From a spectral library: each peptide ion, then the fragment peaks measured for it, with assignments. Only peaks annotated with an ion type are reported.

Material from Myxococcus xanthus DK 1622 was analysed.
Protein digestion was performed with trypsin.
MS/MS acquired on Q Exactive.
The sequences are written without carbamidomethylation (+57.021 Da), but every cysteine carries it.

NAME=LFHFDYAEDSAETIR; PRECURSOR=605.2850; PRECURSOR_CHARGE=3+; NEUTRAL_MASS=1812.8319
"mass","RelativeIntensity","label"
"131.082","127","internal-SA-CO"
"136.076","694","immonium Y"
"158.093","164","y1-NH3"
"159.078","164","internal-SA"
"173.092","153","internal-AE-CO"
"175.119","999","y1"
"201.086","197","internal-AE"
"207.113","627","internal-YA-CO"
"235.108","239","internal-YA"
"288.203","141","y2"
"350.134","296","internal-DYA"
"389.251","554","y3"
"398.224","298","b3"
"400.162","258","internal-HFD"
"500.283","209","y4-H2O"
"518.295","890","y4"
"589.332","689","y5"
"660.313","344","b5"
"676.365","732","y6"
"773.379","121","y7-H2O"
"791.391","770","y7"
"795.382","161","a6"
"823.374","362","b6"
"894.414","378","b7"
"902.421","186","y8-H2O"
"920.433","306","y8"
END
Probability correct: 99%

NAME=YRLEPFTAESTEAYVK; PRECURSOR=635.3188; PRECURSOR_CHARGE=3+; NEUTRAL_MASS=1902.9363
"mass","RelativeIntensity","label"
"136.076","553","immonium Y"
"147.113","497","y1"
"246.181","317","y2"
"330.179","451","b5(2+)"
"409.245","268","y3"
"445.233","301","b7-H2O(2+)"
"454.238","319","b7(2+)"
"480.282","357","y4"
"562.299","999","b4"
"609.324","271","y5"
"659.349","336","b5"
"710.370","411","y6"
"778.426","349","a6"
"797.403","854","y7"
"806.419","722","b6"
"889.457","400","b7-H2O"
"890.448","198","b7-NH3"
"907.469","310","b7"
"926.443","520","y8"
"978.508","346","b8"
"997.481","315","y9"
END
Probability correct: 99%